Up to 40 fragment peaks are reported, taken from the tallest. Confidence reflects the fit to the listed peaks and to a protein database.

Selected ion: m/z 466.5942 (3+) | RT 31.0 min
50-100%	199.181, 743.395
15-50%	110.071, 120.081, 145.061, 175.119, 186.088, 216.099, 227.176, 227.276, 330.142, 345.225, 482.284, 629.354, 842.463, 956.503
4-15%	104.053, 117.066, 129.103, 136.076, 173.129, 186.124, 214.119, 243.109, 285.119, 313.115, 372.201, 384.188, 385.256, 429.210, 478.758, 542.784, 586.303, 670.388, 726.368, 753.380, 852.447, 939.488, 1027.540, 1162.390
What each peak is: 110.071 (H immonium), 117.066 (int. SG-CO), 120.081 (F immonium), 145.061 (int. SG), 175.119 (y1), 186.088 (int. AN), 186.124 (int. NV-CO), 199.181 (a2), 214.119 (int. NV), 216.099 (int. SGA), 227.176 (b2), 243.109 (int. GAN), 330.142 (int. SGAN), 345.225 (y3), 372.201 (y6²⁺), 478.758 (y8²⁺), 482.284 (y4), 542.784 (y10²⁺), 586.303 (y11²⁺), 629.354 (y5), 726.368 (y6-NH3), 743.395 (y6), 842.463 (y7), 939.488 (y8-NH3), 956.503 (y8), 1027.540 (y9)
Match: ILSGANVNFHGLR
Assignment confidence: near certain, 99%
Other candidates: none found
Modified residues: none | Elemental formula: C62H100N20O17 | Mass error: +2.3 ppm | Share of listed intensity explained: 82% | Order not shown by the fragments: G11-L12

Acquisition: The digestion used trypsin. Ion dissociation was performed by HCD.